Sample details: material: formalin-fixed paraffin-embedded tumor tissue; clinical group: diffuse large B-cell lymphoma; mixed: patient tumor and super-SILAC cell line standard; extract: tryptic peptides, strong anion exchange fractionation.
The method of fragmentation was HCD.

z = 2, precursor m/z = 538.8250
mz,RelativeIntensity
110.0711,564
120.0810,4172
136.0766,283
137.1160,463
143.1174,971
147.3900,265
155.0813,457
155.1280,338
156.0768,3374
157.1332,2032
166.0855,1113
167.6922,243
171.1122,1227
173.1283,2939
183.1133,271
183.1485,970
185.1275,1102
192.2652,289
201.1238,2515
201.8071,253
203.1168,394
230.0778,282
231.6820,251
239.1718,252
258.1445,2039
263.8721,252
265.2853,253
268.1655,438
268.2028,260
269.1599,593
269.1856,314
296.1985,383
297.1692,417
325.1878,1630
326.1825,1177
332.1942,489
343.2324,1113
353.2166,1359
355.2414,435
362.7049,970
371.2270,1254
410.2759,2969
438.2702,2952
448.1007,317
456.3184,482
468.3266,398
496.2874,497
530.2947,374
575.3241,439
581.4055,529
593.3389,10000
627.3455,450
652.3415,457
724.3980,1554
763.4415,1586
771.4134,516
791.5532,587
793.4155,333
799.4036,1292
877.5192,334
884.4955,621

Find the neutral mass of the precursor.
1075.635 Da, calculated as (m/z − 1.00728) × 2.

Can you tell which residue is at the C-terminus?
Histidine, written H.

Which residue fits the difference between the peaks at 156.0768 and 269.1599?
The two peaks differ by 113.0831; this matches leucine or isoleucine (L/I), residue mass 113.0841.

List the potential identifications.
LSLGLPGLGIH
Match confidence: 99%
Alternative assignments: none close

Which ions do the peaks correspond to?
593.34 is y6; 156.08 is y1; 438.27 is int(PGLGI); 173.13 is a2; 201.12 is b2; 258.14 is int(SLG); 325.19 is int(GLPG); 763.44 is y8; 353.22 is b4-H2O; 371.23 is b4; 171.11 is int(LG); 326.18 is y3; 343.23 is a4; 143.12 is int(LG-CO); 269.16 is y2; 110.07 is immonium H; 496.29 is y5; 155.08 is int(PG); 268.17 is int(GLP); 297.17 is y6^2; 296.20 is b3-H2O; 183.11 is b2-H2O

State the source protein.
B-lymphocyte antigen CD19 (CD19, P15391), residues 64 to 74.

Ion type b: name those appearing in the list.
b2 and b4.